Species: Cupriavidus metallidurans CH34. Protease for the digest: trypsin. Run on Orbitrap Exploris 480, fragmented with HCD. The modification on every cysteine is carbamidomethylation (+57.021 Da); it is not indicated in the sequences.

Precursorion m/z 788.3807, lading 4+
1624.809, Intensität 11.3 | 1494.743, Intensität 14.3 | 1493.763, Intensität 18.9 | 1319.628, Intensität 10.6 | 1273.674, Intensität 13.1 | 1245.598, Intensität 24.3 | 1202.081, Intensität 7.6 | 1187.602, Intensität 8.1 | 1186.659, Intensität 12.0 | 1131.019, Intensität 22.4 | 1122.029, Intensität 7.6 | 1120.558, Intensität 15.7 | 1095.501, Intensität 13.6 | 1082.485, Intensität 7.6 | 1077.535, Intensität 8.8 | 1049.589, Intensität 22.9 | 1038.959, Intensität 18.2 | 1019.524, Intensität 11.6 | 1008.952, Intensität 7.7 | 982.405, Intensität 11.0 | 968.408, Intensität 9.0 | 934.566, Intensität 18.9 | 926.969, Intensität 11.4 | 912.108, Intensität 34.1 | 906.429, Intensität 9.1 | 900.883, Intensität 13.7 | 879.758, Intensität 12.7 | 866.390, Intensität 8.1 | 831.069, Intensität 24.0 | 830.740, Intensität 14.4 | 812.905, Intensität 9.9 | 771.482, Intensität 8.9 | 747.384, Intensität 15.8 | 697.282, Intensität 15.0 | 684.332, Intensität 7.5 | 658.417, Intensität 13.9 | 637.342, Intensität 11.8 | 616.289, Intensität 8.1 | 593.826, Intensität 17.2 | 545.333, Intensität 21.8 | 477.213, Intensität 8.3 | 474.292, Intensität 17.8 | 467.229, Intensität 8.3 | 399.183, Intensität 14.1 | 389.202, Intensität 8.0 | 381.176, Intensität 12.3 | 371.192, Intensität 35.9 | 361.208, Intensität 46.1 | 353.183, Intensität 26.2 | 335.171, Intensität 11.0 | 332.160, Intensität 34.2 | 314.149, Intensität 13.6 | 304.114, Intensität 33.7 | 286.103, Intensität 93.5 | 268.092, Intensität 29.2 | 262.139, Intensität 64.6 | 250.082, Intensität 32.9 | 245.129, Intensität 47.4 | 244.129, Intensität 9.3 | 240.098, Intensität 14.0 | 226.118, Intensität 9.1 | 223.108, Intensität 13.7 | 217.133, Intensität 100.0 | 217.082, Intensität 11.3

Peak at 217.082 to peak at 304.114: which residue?
Measured gap 87.032 versus residue mass 87.032: a match to serine (S).

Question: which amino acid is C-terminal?
K, lysine.

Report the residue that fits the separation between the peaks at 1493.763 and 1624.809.
Subtraction gives 131.046, which matches the residue mass of methionine (M) (131.040).

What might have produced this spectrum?
ESSIPFSYSDGKEVMGYSHDYLLAIVDK (99%)

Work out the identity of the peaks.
{"b2+": 217.082, "int(PF-CO)": 217.133, "y2-H2O+": 244.129, "int(PF)": 245.129, "y2+": 262.139, "b3-H2O+": 286.103, "b3+": 304.114, "int(PFS-H2O)": 314.149, "int(PFS)": 332.160, "y3+": 361.208, "b4-H2O+": 399.183, "y4+": 474.292, "y5+": 545.333, "y10++": 593.826, "y11++": 637.342, "y6+": 658.417, "int(PFSYSD)": 697.282, "y13++": 747.384, "y14++": 812.905, "y22+++": 830.740, "y22+++ isotope": 831.069, "y23+++": 879.758, "y24+++": 912.108, "y16++": 926.969, "y8+": 934.566, "y18++": 1019.524, "y9+": 1049.589, "y20++": 1120.558, "y10+": 1186.659, "y21++": 1202.081, "y22++": 1245.598, "y11+": 1273.674, "y13+": 1493.763, "y14+": 1624.809}

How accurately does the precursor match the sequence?
Compared with the calculated m/z (788.3799), the error amounts to +1.1 ppm.

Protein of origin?
Glutamate and aspartate transporter subunit periplasmic-binding component of ABC superfamily (gltI, Q1LQI9), residues 50 to 77.

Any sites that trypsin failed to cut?
Yes, 1; the enzyme did not cut after K12.

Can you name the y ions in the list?
y2, y3, y4, y5, y6, y8, y9, y10, y11, y13, y14, y16, y18, y20, y21, y22, y23 and y24.